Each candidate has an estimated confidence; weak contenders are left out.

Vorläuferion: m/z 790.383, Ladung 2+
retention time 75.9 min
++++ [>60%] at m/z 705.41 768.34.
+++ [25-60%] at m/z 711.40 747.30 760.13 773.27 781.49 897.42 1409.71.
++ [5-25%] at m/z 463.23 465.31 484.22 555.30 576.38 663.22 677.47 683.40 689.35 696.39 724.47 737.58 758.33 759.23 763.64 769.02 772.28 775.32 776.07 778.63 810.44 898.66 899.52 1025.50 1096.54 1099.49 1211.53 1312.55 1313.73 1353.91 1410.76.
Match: (+57.02)-IPTDAQSFSIGSDGK [fairly confident]
PTMs: carbamidomethylation on the N-terminus
Explained intensity: 52%
Cleavages seen: 10 of 14
From protein: Flagellar basal-body rod protein FlgG (flgG, P23446)
Position in protein: 144-158
Species: Bacillus subtilis
Order not shown by the fragments: G11-K15
Interpreted peaks:
y5	463.23
b4	484.22
b5	555.30
y6	576.38
y7	663.22
b6	683.40
y14-H2O(2+)	696.39
y14(2+)	705.41
prec-H2O(2+)	781.49
y8	810.44
y9	897.42
b8-H2O	899.52
y10	1025.50
y11	1096.54
b10-H2O	1099.49
y12	1211.53
y13	1312.55
y13 13C	1313.73
y14	1409.71
y14 13C	1410.76

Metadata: Organism of origin: Bacillus subtilis subsp. subtilis str. 168. Conditions of this sample: strain: 168 trp+; material: cells; extract: Lys-C digest; method: LTQ Orbitrap Elite, CID. Precursor fragmentation: CID. Low-resolution MS/MS; allow 0.5 m/z on fragment masses.